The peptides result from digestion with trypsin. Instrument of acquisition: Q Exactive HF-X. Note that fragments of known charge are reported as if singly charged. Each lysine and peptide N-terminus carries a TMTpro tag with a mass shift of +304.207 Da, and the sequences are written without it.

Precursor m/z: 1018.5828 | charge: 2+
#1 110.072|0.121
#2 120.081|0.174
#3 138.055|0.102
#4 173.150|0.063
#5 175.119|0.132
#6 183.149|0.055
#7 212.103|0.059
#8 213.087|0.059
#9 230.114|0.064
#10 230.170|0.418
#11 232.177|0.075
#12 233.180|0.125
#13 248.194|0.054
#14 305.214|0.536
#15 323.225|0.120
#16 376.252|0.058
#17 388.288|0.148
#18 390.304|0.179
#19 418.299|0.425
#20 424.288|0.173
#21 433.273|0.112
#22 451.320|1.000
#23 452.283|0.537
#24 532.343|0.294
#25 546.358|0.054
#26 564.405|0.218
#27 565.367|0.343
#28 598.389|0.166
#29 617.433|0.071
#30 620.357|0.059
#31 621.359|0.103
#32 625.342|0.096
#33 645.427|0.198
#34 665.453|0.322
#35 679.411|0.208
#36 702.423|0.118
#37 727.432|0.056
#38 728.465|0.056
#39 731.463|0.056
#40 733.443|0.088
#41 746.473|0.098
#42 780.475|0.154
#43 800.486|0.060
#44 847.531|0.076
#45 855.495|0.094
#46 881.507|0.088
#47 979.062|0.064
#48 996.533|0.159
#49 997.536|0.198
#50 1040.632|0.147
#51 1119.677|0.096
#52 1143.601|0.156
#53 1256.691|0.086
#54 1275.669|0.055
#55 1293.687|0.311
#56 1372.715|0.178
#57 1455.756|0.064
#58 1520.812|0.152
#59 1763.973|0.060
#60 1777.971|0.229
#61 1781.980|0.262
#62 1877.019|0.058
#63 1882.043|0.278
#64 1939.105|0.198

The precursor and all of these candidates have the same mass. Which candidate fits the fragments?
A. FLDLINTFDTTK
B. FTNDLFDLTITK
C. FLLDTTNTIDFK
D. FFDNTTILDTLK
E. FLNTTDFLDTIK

E - FLNTTDFLDTIK.

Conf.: 99%
Peak assignments:
F immonium 120.081
cleaved tag 305.214
a1 424.288
y1 451.320
b1 452.283
y2 564.405
b2 565.367
y3 665.453
b3 679.411
y4 780.475
b5 881.507
b6 996.533
b6+i 997.536
y6 1040.632
b7 1143.601
b8 1256.691